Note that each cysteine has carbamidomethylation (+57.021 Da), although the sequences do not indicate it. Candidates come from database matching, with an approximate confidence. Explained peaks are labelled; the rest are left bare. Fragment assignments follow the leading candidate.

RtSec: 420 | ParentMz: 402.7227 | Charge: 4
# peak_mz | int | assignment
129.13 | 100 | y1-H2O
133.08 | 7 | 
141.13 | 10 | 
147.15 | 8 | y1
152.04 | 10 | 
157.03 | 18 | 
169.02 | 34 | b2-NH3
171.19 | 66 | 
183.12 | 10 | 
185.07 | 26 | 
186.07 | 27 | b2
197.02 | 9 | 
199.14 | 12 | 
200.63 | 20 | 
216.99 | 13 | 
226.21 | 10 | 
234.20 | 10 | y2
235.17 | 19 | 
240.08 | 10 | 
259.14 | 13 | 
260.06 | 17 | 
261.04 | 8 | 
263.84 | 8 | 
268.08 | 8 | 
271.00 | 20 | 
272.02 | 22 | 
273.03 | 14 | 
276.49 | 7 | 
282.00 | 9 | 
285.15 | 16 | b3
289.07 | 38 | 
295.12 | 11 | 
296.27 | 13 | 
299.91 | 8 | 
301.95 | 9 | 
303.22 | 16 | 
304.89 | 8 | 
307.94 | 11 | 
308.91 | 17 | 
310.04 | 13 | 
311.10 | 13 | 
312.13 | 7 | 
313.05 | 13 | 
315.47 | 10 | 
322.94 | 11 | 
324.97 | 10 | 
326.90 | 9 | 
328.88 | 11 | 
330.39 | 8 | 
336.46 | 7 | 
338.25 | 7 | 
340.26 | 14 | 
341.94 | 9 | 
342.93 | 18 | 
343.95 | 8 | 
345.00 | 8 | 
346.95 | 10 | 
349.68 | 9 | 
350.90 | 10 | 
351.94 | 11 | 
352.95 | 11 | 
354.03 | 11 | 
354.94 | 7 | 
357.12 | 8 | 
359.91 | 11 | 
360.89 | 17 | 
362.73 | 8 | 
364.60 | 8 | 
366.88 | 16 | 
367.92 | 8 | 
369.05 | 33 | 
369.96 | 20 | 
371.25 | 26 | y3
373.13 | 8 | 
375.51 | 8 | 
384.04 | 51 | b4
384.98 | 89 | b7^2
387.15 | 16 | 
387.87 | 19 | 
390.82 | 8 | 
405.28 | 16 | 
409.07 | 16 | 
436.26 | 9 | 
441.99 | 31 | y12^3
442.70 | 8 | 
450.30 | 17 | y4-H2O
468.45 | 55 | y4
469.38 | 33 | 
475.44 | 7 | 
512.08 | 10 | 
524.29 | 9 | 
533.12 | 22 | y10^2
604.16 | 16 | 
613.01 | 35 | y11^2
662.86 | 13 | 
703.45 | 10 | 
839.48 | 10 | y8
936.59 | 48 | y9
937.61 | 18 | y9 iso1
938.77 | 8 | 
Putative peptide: GQVVCKPGSVKPHSK
ID confidence: very strong
Molecular formula: C69H118N22O20S
Monoisotopic mass: 1606.8613 Da
Mass error: +0.2 ppm
Cleavages seen: 10 of 14
Stretches of unproven order: G1-Q2, G8-K11

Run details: This sample is of Methylorubrum extorquens PA1 origin. Conditions of this sample: strain: PA1; material: bacterial cells. Digestion protease: trypsin. The instrument was Orbitrap Fusion, and the fragmentation method was HCD. Fragments were measured at unit resolution, so match them within 0.5 m/z.